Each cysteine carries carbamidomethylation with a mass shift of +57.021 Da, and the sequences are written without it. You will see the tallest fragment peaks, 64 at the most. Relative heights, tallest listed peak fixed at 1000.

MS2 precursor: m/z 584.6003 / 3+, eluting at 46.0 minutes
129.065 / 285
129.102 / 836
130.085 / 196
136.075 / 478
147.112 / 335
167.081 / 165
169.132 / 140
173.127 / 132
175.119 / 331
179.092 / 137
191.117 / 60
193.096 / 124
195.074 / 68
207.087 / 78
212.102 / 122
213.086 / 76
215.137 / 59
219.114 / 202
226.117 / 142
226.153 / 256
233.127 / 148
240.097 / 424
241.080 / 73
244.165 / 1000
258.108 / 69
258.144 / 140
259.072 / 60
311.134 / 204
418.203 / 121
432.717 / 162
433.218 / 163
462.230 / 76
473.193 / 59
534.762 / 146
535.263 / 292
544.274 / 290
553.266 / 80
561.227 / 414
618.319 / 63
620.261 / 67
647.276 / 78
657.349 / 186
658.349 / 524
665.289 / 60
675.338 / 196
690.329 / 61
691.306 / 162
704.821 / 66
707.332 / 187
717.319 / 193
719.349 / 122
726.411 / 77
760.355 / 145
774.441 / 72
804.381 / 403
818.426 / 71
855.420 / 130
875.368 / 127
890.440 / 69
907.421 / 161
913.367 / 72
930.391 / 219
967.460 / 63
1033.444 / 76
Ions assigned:
- y1, 147.11
- y2, 244.17
- y5, 544.27
- y6, 707.33
- y7, 804.38
- y9, 1033.44
- b2, 258.11
- y1-H2O, 129.10
- y1-NH3, 130.09
- y2-H2O, 226.15
- b2-H2O, 240.10
- b2-NH3, 241.08
- b3-H2O, 311.13
- b8-H2O, 930.39
- int(AFDK), 462.23
- int(DKND), 473.19
- int(PYAND), 561.23
- Y immonium, 136.08
Ranked matches:
1. EQAFDKNDPYANDPK - 0.99
PTMs: none
Molecular formula: C76H110N20O28
Calculated mass: 1750.7798 Da
Share of listed intensity explained: 47%
Bond coverage: 7 of 14
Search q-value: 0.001
Order not shown by the fragments: E1-Q2, A3-K6, N7-D8, A11-D13

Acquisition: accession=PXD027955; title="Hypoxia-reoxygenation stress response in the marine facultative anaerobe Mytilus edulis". Sample source (organism): Mytilus edulis. Recorded for this sample: material: digestive gland mitochondria; extract: phosphoprotein enrichment; treatment: normoxic control. Proteolysis: trypsin. MS/MS acquired on Q Exactive.